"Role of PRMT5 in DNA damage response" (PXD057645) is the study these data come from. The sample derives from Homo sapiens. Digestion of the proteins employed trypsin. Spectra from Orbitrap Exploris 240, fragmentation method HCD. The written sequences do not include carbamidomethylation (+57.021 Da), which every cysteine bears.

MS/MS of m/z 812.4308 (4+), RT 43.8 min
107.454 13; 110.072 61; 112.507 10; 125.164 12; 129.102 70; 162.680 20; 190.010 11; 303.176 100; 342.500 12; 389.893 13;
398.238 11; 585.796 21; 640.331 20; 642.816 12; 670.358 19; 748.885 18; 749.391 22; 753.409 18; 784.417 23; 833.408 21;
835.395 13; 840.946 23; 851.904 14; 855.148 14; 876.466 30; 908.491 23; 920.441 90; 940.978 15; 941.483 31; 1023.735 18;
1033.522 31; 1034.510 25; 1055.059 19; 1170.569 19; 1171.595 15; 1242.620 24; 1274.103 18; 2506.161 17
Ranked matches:
  [-17.0265]-QSAEKLIEEKGAVEALAAALAHISGATSVDQR	0.90
Chemical formula: C139H232N40O49
Monoisotopic mass: 3245.6892 Da
Precursor mass error: +1.5 ppm
Explained intensity: 57%
Bond coverage: 12 of 31
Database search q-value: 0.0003
Measured neutral mass: 3245.694 Da
Annotation: y2+ = 303.176 | y9+ = 920.441 | imm(H) = 110.072 | y19++ 13C = 941.483 | y10+ = 1033.522 | y18++ = 876.466 | y16++ = 784.417 | y17++ = 840.946 | y15++ 13C = 749.391 | y8+ = 833.408 | y11++ = 585.796 | b6+ = 640.331 | y11+ = 1170.569 | y15++ = 748.885 | b7+ = 753.409 | y19++ = 940.978